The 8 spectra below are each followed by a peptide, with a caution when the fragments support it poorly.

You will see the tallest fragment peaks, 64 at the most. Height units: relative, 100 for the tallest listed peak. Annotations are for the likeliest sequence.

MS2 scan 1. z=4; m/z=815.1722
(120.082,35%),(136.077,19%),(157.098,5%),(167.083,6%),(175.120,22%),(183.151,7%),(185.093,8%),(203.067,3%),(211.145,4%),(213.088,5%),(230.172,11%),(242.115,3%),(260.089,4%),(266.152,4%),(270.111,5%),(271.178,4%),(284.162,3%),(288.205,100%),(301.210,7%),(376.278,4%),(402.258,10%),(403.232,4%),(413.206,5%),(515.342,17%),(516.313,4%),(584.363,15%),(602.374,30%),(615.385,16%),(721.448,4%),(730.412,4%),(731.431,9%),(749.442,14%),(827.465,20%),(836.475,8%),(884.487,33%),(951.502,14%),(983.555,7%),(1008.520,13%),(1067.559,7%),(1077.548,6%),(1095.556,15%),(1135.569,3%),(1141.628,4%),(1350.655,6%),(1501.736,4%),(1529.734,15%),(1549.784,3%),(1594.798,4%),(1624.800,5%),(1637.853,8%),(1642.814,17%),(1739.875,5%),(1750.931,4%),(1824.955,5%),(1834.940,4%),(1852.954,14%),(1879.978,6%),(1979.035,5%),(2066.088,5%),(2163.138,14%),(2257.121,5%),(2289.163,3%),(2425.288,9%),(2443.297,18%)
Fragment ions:
ion	m/z
y1	175.120
y2	288.205
y3	403.232
y4	516.313
y5	615.385
y6	730.412
y7	827.465
y8	884.487
y9	983.555
y11	1141.628
y17	1879.978
y18	1979.035
y19	2066.088
y20	2163.138
b1	301.210
b2	402.258
b3	515.342
b4	602.374
b5	749.442
b6	836.475
b7	951.502
b8	1008.520
b9	1095.556
b13	1529.734
b14	1642.814
b15	1739.875
b16	1852.954
y2-NH3	271.178
y22-H2O	2289.163
b4-H2O	584.363
b5-H2O	731.431
b9-H2O	1077.548
b14-H2O	1624.800
b16-H2O	1834.940
b20-H2O	2257.121
a5	721.448
a9	1067.559
a13	1501.736
a16	1824.955
internal VG	157.098
internal SP-H2O	167.083
internal LP-CO	183.151
internal SP	185.093
internal SD	203.067
internal LP	211.145
internal PD	213.088
internal GSP	242.115
internal SDG	260.089
internal PSV-H2O	266.152
internal GPD	270.111
internal PSV	284.162
imm F	120.082
imm Y	136.077
cleaved tag	230.172
Likeliest peptide: [+229.1629]-ATLSFSDGSPSVELPIYTGTVGPDVIDIR, carrying a sodium ion in place of a proton (+21.982 Da) at an undetermined site (confidence 0.90)

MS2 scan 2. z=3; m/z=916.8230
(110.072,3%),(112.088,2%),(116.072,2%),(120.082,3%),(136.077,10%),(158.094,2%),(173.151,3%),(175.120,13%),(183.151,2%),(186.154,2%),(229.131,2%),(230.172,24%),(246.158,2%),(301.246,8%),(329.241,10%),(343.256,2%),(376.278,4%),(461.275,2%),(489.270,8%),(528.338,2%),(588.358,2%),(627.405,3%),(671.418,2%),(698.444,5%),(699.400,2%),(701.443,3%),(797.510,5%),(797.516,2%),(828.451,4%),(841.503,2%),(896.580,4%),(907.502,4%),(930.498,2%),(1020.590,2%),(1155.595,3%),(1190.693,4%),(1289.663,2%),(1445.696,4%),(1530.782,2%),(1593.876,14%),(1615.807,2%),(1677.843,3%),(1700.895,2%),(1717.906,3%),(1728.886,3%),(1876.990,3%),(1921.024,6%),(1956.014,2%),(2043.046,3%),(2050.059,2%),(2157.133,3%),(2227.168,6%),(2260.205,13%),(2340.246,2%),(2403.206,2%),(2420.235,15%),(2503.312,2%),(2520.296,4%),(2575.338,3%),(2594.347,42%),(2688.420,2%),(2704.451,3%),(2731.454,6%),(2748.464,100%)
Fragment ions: -
Likeliest peptide: none found

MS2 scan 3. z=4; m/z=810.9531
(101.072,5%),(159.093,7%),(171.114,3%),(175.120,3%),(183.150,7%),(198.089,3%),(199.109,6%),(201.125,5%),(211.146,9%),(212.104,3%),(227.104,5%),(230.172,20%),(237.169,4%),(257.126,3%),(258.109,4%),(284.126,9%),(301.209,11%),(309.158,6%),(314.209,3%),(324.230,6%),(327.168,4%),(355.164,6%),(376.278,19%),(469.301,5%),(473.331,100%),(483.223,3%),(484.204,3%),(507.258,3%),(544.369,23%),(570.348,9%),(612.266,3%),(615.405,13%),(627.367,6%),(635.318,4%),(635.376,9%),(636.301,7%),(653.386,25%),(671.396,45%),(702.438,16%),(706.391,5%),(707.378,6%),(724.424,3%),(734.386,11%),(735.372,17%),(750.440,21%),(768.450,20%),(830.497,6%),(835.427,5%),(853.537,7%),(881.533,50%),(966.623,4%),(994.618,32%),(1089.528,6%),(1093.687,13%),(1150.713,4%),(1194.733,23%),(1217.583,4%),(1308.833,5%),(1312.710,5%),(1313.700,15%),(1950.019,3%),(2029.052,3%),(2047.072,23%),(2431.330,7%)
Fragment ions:
ion	m/z
y1	376.278
y2	473.331
y2(2+)	237.169
y3	544.369
y4	615.405
y5	702.438
y6	830.497
y11	1312.710
y12(2+)	706.391
y18	1950.019
y19	2047.072
b1	301.209
b3	469.301
b4	570.348
b5	671.396
b6	768.450
b7	881.533
b8	994.618
b9	1093.687
b10	1194.733
y19-H2O	2029.052
b5-H2O	653.386
b6-H2O	750.440
a7	853.537
a8	966.623
internal TP-CO	171.114
internal PL-CO	183.150
internal TP	199.109
internal VT	201.125
internal PL	211.146
internal PGG	212.104
internal PE	227.104
internal QQ	257.126
internal EGA	258.109
internal PEG	284.126
internal PPGG	309.158
internal LVT	314.209
internal PLL	324.230
internal SAAP	327.168
internal PEGA	355.164
internal PEGAQ	483.223
internal PPGGPT	507.258
imm Q	101.072
cleaved tag	230.172
Likeliest peptide: [+229.1629]-APATTPLLVTPPGGPTQ[+0.9840]VPEGAQQSAAPK[+229.1629] (confidence 0.75); alternatively [+229.1629]-APATTPLLVTPPGGPTQVPEGAQ[+0.9840]QSAAPK[+229.1629] (confidence 0.10)
The fragments leave the site open.

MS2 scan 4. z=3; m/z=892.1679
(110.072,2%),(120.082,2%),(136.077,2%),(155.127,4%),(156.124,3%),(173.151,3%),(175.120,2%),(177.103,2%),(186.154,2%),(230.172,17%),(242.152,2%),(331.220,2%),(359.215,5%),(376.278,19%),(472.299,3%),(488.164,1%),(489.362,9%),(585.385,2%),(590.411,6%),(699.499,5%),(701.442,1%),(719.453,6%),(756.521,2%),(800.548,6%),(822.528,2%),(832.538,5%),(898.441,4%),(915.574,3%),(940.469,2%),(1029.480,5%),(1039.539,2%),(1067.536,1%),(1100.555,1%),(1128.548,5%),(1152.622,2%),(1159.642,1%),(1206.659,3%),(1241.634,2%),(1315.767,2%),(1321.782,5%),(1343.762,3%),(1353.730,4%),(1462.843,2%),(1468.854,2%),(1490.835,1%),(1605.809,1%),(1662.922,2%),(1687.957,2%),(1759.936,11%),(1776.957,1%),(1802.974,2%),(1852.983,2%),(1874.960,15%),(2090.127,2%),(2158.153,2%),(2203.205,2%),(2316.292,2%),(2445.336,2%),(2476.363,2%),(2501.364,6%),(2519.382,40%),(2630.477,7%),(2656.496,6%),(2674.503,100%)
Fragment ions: -
Likeliest peptide: unknown

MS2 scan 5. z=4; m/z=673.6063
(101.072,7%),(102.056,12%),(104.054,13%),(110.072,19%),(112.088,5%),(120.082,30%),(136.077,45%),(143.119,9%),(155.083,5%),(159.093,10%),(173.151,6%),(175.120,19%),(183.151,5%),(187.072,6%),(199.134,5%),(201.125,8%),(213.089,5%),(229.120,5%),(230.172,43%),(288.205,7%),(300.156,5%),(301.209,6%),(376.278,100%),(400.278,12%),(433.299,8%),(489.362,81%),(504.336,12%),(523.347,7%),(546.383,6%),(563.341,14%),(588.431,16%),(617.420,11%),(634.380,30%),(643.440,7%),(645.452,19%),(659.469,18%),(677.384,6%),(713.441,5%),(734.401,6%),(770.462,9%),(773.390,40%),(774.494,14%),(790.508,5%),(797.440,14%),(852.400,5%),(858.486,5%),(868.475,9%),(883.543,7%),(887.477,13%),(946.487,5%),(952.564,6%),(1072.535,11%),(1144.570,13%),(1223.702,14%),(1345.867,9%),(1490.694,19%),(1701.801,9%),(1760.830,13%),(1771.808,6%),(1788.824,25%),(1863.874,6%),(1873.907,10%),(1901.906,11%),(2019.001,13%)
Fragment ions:
ion	m/z
y1	376.278
y2	489.362
y3	588.431
y4	659.469
y5	790.508
b1	301.209
b2	400.278
b3	563.341
b4	634.380
b5	797.440
b6	868.475
b11	1490.694
b13	1701.801
b14	1788.824
b15	1901.906
b14-NH3	1771.808
a14	1760.830
internal SL	201.125
internal DP	213.089
imm E	102.056
imm M	104.054
imm Y	136.077
cleaved tag	230.172
Likeliest peptide: [+229.1629]-AVYAYAENIEDPNSLMAVLK[+229.1629] with a sodium ion in place of a proton (+21.982 Da) (unlocalised) (confidence 0.90)

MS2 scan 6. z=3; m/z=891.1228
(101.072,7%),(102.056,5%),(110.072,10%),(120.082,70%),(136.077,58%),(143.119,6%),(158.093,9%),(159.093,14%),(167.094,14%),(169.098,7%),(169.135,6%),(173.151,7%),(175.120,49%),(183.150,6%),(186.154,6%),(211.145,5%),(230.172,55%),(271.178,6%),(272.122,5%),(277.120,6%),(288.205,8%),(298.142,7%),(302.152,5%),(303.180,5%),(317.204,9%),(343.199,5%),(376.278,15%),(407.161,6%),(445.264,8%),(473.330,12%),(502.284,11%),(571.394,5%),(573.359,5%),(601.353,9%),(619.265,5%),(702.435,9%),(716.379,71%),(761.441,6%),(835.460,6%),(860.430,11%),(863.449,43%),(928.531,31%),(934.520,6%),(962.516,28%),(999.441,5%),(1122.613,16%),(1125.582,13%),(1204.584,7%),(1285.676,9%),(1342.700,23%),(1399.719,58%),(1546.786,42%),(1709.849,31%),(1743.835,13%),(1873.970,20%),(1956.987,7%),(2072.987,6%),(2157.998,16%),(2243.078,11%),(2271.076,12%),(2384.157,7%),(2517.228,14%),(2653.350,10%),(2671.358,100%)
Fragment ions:
ion	m/z
y1	175.120
y2	288.205
y5	571.394
y6	702.435
y8	928.531
y9	1122.613
y10	1285.676
y11	1342.700
y12	1399.719
y13	1546.786
y14	1709.849
b1	317.204
b2	445.264
b3	502.284
b4	601.353
b5	716.379
b6	863.449
b7	962.516
b8	1125.582
b13	1743.835
b17	2157.998
b18	2271.076
b19	2384.157
y1-NH3	158.093
y2-NH3	271.178
a4	573.359
a6	835.460
a7	934.520
a18	2243.078
precursor	2671.358
internal MGL	302.152
imm Q	101.072
imm E	102.056
imm H	110.072
imm F	120.082
imm Y	136.077
cleaved tag	230.172
Likeliest peptide: [+229.1629]-SQGVDFVYFGGYH[+57.0215]PEMGLLLR (confidence 0.90)

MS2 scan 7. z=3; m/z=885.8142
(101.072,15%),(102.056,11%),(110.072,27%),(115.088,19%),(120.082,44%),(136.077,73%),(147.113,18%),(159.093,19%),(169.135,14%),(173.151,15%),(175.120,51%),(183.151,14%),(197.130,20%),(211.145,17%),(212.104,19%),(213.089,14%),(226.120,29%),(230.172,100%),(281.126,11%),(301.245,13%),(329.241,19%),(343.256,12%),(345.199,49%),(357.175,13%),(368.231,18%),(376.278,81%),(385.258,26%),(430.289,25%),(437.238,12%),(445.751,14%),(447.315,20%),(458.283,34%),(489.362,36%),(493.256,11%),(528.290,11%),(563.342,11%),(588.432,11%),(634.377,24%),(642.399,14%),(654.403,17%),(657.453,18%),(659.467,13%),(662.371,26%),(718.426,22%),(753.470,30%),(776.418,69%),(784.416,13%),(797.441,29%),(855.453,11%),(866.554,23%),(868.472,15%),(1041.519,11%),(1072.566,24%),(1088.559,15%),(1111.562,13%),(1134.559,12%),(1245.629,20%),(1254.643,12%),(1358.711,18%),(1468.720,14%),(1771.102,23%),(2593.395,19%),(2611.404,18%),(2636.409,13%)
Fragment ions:
ion	m/z
y1	376.278
y2	447.315
y4	657.453
b1	345.199
b2	458.283
b4	654.403
b5	753.470
b6	866.554
b9	1245.629
b10	1358.711
a2	430.289
cleaved tag	230.172
Likeliest peptide: [+229.1629]-DLPVVLPEDLVPDGTGNPLAK[+229.1629] with a calcium ion in place of two protons (+37.947 Da) (unlocalised) (confidence 0.90)

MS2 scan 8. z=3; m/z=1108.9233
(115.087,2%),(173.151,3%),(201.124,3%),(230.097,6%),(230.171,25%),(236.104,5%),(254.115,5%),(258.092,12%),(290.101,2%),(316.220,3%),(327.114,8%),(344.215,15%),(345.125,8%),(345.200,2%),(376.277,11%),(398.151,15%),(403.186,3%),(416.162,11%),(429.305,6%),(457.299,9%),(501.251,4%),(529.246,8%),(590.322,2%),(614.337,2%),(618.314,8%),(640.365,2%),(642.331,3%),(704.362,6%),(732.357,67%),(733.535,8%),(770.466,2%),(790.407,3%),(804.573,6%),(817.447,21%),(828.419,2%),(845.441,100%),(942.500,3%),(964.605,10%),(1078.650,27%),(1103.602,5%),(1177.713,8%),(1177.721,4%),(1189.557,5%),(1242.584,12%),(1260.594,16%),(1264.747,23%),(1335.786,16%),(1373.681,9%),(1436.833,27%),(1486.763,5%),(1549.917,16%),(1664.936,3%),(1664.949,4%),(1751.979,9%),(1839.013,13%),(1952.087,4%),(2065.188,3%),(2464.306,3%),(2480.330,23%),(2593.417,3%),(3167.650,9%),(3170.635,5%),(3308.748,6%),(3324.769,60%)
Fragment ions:
ion	m/z
y1	376.277
y2	733.535
y3	804.573
y4	964.605
y5	1078.650
y6	1177.713
y7	1264.747
y8	1335.786
y9	1436.833
y10	1549.917
y11	1664.936
y12	1751.979
y13	1839.013
y14	1952.087
y15	2065.188
y19	2480.330
y20	2593.417
b1	344.215
b2	457.299
b4	732.357
b5	845.441
b6	942.500
b8	1189.557
b9	1260.594
b10	1373.681
b11	1486.763
b5-NH3	828.419
b9-H2O	1242.584
a1	316.220
a2	429.305
a4	704.362
a5	817.447
precursor	3324.769
internal LS	201.124
internal PC[+57.0215]-CO	230.097
internal PC[+57.0215]	258.092
internal SSD	290.101
internal PC[+57.0215]S-H2O	327.114
internal PC[+57.0215]S	345.125
internal LSSD	403.186
internal PC[+57.0215]SA	416.162
internal PC[+57.0215]SAL	529.246
internal PC[+57.0215]SALL	642.331
cleaved tag	230.171
Likeliest peptide: [+229.1629]-NLC[+57.0215]N[+0.9840]IPC[+57.0215]SALLSSDITASVNC[+57.0215]AK[+229.1629]K[+229.1629] (confidence 0.95)

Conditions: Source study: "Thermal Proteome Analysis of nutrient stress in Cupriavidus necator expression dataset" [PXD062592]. The sample comes from Cupriavidus necator H16. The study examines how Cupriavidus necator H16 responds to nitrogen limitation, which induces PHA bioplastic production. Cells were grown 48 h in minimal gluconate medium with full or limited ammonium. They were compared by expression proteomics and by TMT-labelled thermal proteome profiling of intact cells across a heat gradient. The proteins were cleaved with trypsin. MS used: Q Exactive. Processing: isotope clusters collapsed and converted to charge 1; other peaks left as measured.